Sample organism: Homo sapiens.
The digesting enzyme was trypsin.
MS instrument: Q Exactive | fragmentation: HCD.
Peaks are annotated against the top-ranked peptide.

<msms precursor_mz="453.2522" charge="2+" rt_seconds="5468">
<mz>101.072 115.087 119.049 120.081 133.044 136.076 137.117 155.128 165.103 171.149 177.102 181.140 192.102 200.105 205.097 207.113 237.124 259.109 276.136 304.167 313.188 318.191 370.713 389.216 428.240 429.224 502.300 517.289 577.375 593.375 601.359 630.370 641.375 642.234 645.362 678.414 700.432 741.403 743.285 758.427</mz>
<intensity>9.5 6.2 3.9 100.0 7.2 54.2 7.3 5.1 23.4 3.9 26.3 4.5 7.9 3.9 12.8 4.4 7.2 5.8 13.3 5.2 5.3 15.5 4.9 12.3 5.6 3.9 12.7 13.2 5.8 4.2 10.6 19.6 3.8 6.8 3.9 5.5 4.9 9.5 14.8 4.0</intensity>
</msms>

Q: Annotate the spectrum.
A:
mz,ion
155.128,y1 +K(+8)
318.191,y2 +Y
517.289,y4 +AQ
630.370,y5 +I
758.427,y6 +Q
276.136,b2 +FQ
389.216,b3 +I
137.117,y1-H2O
428.240,y3-H2O
429.224,y3-NH3
741.403,y6-NH3
259.109,b2-NH3
200.105,int. AQ
313.188,int. QIA
101.072,immonium Q
120.081,immonium F
136.076,immonium Y

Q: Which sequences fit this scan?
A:
#1 FQIAQYK(+8), 0.99

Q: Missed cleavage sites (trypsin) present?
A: No site was missed.

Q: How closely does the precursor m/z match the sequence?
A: Against the calculated m/z of 453.2522, the error is 0.0 ppm.